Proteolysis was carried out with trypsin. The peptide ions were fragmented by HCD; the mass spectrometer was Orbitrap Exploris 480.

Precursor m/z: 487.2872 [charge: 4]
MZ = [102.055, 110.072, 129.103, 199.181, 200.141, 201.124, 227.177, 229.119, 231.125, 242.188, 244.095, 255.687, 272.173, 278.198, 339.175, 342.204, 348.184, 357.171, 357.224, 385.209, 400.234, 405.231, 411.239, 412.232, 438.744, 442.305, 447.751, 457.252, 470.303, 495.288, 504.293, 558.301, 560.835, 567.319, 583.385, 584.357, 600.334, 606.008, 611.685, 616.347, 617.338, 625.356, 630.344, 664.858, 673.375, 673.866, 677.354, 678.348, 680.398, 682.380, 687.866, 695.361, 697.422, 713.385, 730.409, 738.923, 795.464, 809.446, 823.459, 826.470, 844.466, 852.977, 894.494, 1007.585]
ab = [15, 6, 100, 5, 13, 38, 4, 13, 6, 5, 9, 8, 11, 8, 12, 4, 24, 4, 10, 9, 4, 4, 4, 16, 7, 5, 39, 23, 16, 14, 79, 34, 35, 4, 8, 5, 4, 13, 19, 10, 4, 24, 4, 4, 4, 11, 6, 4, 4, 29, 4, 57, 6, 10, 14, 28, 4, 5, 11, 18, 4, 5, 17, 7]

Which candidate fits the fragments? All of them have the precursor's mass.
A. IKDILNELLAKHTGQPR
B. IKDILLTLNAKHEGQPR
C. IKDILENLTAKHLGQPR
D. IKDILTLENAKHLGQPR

A (IKDILNELLAKHTGQPR). b and y ions matched in the spectrum: 24 for A, 11 for B, 16 for C and 11 for D.

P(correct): 0.99
Peak labels:
504.293  y9 2+
695.361  y6
447.751  y8 2+
201.124  internal-DI-CO
560.835  y10 2+
558.301  y5
682.380  y12 2+
738.923  y13 2+
348.184  y6 2+
625.356  y11 2+
457.252  y4
611.685  y16 3+
826.470  b7
894.494  y8
470.303  b4
412.232  y7 2+
102.055  immonium E
730.409  y13-NH3 2+
495.288  y9-H2O 2+
229.119  internal-DI
200.141  internal-AK
339.175  y6-H2O 2+
272.173  y2
823.459  y7
673.866  y12-NH3 2+
616.347  y11-H2O 2+
244.095  internal-NE
583.385  b5
438.744  y8-H2O 2+
1007.585  y9
697.422  b6
677.354  y6-H2O
110.072  immonium H
242.188  b2
199.181  internal-IL-CO
852.977  y15 2+
809.446  b7-NH3
442.305  a4
400.234  y3
227.177  internal-IL
795.464  y14 2+
680.398  b6-NH3
844.466  y15-NH3 2+
673.375  y12-H2O 2+
342.204  internal-DIL